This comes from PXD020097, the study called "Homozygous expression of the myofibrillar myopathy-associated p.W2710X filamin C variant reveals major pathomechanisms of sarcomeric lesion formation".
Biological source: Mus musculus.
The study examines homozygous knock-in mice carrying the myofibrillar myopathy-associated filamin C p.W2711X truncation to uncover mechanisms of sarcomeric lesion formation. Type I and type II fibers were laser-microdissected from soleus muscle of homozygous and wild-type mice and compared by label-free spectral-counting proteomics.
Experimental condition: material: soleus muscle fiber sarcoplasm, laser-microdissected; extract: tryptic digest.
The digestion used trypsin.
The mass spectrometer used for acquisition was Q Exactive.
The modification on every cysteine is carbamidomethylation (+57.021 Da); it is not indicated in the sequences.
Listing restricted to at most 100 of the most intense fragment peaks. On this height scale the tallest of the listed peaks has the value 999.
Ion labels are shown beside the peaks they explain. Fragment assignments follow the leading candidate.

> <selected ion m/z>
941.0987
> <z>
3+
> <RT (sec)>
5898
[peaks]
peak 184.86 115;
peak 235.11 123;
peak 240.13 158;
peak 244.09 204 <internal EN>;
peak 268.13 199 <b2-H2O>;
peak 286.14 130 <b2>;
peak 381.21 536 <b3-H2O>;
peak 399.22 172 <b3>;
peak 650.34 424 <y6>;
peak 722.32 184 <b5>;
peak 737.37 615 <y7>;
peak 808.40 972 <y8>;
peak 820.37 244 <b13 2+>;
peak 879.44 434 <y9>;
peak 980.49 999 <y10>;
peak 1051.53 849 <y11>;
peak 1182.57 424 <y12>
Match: EK(+27.99)LCYVALDFENEMATAASSSSLEK
Confidence: 40%
Measured neutral mass: 2820.274 Da